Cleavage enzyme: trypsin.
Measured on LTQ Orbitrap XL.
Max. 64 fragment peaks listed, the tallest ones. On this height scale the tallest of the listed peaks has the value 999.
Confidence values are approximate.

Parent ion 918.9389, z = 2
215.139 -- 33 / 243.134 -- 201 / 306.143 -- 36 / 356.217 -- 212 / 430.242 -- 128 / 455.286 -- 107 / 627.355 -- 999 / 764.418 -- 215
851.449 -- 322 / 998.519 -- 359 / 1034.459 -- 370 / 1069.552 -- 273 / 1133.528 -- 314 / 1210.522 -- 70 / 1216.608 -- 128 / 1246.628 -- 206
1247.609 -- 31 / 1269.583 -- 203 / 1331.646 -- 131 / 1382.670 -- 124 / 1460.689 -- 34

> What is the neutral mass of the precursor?
Take the m/z, subtract 1.00728, multiply what remains by 2, and you get 1835.863 Da.

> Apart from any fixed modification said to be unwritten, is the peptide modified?
No, there is none to report.

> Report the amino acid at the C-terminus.
That is arginine (R).

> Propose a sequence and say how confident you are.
{"GFTAEDFAFSHPGGALGR": "secure"}

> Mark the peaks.
y7: 627.355
y8: 764.418
y9: 851.449
y10: 998.519
y11: 1069.552
y12: 1216.608
y13: 1331.646
y14: 1460.689
b3: 306.143
b11: 1210.522

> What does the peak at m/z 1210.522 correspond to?
Identity of m/z 1210.522: b11 - the first 11 residues (GFTAEDFAFSH), charge 1+.

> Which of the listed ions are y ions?
y7, y8, y9, y10, y11, y12, y13 and y14.